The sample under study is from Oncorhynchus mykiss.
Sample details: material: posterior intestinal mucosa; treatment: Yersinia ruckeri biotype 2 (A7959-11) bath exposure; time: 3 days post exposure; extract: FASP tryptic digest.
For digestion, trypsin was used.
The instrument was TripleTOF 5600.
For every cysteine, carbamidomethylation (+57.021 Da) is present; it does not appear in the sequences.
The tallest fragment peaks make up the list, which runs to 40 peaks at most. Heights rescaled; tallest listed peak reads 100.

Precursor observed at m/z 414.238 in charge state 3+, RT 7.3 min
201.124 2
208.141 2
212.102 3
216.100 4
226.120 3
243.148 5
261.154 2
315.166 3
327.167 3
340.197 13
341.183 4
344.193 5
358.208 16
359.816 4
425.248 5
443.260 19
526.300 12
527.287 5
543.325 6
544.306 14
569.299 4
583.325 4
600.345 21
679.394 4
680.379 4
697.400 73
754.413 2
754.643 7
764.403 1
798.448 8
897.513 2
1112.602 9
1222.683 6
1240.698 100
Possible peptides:
1) KNTVTPGGKPNK (very strong)
Mods: none | Formula: C53H93N17O17 | Theoretical neutral mass: 1239.6935 Da | Matched intensity: 90% | Bond coverage: 9 of 11 | Measured neutral mass: 1239.692 Da | Order not fixed by the main ion series: G8-K9, N11-K12
Assignments:
201.124 int TV
212.102 int PN
216.100 int NT
226.120 b2-NH3
243.148 b2
261.154 y2
315.166 int NTV
327.167 b3-NH3
340.197 y3-H2O
341.183 y3-NH3
344.193 b3
358.208 y3
425.248 b4-H2O
443.260 b4
526.300 b5-H2O
527.287 b5-NH3
543.325 y5
544.306 b5
600.345 y6
697.400 y7
798.448 y8
897.513 y9
1112.602 y11
1240.698 p